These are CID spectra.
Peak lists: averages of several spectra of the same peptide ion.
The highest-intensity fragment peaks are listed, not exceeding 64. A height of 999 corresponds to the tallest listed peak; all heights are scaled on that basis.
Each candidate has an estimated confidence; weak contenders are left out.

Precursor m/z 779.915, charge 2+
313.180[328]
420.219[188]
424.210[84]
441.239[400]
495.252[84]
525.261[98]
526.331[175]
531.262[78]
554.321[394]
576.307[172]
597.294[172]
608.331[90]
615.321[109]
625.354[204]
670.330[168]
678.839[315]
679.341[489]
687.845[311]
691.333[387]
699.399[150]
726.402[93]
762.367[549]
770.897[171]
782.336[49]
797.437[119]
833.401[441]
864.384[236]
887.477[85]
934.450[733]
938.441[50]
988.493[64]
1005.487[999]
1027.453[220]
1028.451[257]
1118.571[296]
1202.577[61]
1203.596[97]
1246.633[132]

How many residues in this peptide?
Residue count: 15.

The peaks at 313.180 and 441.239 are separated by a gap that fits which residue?
The step is 128.059; glutamine (Q) has residue mass 128.059 and matches it.

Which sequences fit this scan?
AIQQLATAAN(+0.98)GVWSK, very strong

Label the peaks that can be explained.
1005.487,y10
934.450,y9
762.367,y7
679.341,y13-NH3^2+
833.401,y8
441.239,b4
554.321,b5
691.333,y6
313.180,b3
678.839,y13-H2O^2+
687.845,y13^2+
1118.571,y11
625.354,b6
420.219,y3
526.331,a5
576.307,y5
770.897,precursor-H2O^2+
1246.633,y12
797.437,b8
726.402,b7
608.331,b6-NH3
424.210,b4-NH3